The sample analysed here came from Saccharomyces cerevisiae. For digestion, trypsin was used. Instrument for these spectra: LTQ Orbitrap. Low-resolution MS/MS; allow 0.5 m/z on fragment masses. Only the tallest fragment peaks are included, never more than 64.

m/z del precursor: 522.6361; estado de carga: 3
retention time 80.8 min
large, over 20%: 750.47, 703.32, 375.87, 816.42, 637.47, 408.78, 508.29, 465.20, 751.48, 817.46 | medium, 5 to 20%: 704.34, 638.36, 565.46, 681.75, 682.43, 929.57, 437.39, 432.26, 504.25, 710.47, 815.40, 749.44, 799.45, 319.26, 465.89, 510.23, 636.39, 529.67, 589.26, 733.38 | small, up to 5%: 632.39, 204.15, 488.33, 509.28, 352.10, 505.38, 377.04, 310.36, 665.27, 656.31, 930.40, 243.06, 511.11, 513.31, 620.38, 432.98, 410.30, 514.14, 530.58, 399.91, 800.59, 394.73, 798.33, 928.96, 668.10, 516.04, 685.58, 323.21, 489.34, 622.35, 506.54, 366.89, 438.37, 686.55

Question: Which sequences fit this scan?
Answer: MSGLFTIISKDLLK - 0.99

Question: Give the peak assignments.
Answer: 375.87 b7^2, 408.78 y7^2, 432.26 b8^2, 465.20 y8^2, 488.33 y4, 516.04 y9^2, 637.47 b6, 638.36 b6 M+1, 703.32 y6, 704.34 y6 M+1, 710.47 b13^2, 750.47 b7, 751.48 b7 M+1, 816.42 y7, 817.46 y7 M+1, 929.57 y8, 930.40 y8 M+1

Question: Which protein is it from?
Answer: Putative uncharacterized protein YOL046C (YOL046C, Q08216), residues 122 to 135.